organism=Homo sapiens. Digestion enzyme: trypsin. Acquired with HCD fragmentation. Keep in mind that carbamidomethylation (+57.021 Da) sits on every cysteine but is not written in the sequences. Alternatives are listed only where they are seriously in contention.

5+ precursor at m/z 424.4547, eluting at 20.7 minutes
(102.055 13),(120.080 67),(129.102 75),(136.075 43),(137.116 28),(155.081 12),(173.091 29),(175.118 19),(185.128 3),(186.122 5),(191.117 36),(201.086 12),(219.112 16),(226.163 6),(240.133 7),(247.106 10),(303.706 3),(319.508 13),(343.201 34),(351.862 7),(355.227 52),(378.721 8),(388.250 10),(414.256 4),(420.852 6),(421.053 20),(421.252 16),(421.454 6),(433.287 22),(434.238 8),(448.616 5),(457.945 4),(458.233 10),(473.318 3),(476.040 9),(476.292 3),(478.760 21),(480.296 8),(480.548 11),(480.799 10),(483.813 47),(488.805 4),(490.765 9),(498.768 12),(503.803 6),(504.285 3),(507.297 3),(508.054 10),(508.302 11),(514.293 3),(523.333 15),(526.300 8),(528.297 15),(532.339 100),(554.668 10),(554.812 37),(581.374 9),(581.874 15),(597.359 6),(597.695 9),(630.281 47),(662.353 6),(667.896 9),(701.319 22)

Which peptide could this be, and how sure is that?
AEKKAAGKGDVPTKRPPVLR
Conf.: near certain
Could also be: nothing close

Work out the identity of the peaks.
102.055: immonium E
173.091: a_2
175.118: y_1
186.122: internal-GK
201.086: b_2
319.508: b_10+++
355.227: y_9+++
388.250: y_10+++
420.852: precursor-H2O^5
421.053: precursor-NH3^5
421.252: precursor-NH3^5 iso1
421.454: precursor-NH3^5 iso2
433.287: y_7++
478.760: b_10++
483.813: y_8++
523.333: y_9-H2O++
528.297: b_11++
532.339: y_9++
554.668: y_16+++
581.374: y_5
581.874: y_10++
597.359: y_17+++
597.695: y_17+++ iso1
667.896: y_12++

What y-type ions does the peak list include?
y1, y5, y7, y8, y9, y10, y12, y16 and y17.

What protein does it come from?
Large ribosomal subunit protein eL8 (RPL7A, P62424), residues 118 to 137.

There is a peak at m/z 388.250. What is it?
m/z 388.250 is y_10+++: the last 10 residues (VPTKRPPVLR), charge 3+.